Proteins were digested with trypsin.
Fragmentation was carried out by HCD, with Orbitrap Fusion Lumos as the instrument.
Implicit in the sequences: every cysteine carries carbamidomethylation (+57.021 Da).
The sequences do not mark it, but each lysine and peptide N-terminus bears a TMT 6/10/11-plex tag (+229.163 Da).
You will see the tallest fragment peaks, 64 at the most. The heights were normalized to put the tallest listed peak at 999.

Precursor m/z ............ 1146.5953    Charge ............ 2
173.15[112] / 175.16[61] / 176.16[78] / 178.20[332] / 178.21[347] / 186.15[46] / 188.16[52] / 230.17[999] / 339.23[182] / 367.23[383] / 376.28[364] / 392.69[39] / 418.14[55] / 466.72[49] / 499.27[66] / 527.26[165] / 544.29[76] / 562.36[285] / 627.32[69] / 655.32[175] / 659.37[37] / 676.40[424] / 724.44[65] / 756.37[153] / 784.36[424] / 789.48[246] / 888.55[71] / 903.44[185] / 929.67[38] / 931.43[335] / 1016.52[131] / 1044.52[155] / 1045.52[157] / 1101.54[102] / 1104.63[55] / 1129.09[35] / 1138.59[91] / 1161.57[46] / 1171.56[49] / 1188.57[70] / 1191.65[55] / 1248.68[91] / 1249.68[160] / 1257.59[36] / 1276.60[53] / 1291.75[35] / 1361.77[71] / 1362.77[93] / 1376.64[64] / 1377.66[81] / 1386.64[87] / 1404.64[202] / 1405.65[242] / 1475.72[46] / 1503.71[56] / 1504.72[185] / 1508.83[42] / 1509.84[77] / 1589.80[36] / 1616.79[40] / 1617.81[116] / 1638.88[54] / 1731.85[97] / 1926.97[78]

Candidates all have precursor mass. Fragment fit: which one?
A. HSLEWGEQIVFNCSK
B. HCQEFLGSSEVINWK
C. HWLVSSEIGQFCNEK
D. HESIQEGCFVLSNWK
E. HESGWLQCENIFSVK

(B)
Matched b and y ions by option: 2 for A, 21 for B, 2 for C, 5 for D and 2 for E.

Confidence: high, 99%
Fragment annotation: 376.28 y1 | 562.36 y2 | 676.40 y3 | 789.48 y4 | 888.55 y5 | 1104.63 y7 | 1191.65 y8 | 1248.68 y9 | 1361.77 y10 | 1508.83 y11 | 367.23 b1 | 527.26 b2 | 655.32 b3 | 784.36 b4 | 931.43 b5 | 1044.52 b6 | 1101.54 b7 | 1188.57 b8 | 1404.64 b10 | 1503.71 b11 | 1616.79 b12 | 659.37 y3-NH3 | 1257.59 b9-H2O | 1386.64 b10-H2O | 339.23 a1 | 499.27 a2 | 627.32 a3 | 756.37 a4 | 903.44 a5 | 1016.52 a6 | 1376.64 a10 | 1475.72 a11 | 418.14 internal CQE | 230.17 cleaved tag | 1045.52 b6 isotope | 1362.77 y10 isotope | 1377.66 a10 isotope | 1405.65 b10 isotope | 1509.84 y11 isotope